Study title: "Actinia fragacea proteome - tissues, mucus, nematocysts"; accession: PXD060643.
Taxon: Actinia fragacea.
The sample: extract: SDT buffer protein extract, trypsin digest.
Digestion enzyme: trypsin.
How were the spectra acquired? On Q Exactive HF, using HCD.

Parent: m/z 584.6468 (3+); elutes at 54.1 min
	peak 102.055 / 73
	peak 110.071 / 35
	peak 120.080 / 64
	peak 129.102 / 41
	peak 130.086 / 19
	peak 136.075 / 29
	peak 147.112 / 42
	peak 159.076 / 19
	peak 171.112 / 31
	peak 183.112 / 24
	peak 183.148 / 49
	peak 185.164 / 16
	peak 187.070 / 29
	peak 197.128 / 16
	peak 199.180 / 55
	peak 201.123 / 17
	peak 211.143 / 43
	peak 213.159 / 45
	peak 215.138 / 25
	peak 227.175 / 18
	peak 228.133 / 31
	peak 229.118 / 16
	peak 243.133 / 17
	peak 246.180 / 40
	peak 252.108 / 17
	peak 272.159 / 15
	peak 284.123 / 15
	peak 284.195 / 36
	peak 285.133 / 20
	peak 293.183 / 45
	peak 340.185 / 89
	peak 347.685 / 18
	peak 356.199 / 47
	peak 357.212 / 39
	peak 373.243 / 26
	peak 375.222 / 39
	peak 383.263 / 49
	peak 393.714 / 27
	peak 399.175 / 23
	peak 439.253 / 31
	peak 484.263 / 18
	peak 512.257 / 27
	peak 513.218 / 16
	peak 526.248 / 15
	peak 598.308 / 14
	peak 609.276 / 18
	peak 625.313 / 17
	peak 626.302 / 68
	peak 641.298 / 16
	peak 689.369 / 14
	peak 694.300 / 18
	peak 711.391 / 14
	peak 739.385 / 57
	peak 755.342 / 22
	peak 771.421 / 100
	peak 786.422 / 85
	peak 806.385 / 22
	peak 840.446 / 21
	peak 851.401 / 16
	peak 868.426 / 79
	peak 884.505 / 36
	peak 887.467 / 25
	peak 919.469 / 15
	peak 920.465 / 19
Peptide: LNFHNIEIGEPIEVK
Confidence: very strong
Molecular formula: C80H126N20O24
Calculated monoisotopic mass: 1750.9254 Da
Matched intensity: 52%
Bond coverage: 10 of 14
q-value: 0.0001
From protein: Proteasome subunit beta (LOC116299225, A0A6P8I584)
Protein positions: 91-105
Peptide ends: one end was not made by the enzyme
Residues the ladder does not order: L1-N2, F3-H4, G9-E10, P11-I12
Peak labels: 771.421 is y7 | 340.185 is internal EPI | 868.426 is b7 | 102.055 is immonium E | 626.302 is b5 | 120.080 is immonium F | 739.385 is b6 | 293.183 is y5 2+ | 147.112 is y1 | 129.102 is y1-H2O | 246.180 is y2 | 375.222 is y3 | 357.212 is y3-H2O | 884.505 is y8 | 110.071 is immonium H | 439.253 is internal PIEV | 228.133 is b2 | 512.257 is b4 | 399.175 is internal NFH | 130.086 is y1-NH3 | 609.276 is b5-NH3 | 484.263 is a4 | 513.218 is internal NFHN | 851.401 is b7-NH3 | 284.123 is internal GEP | 711.391 is a6 | 598.308 is a5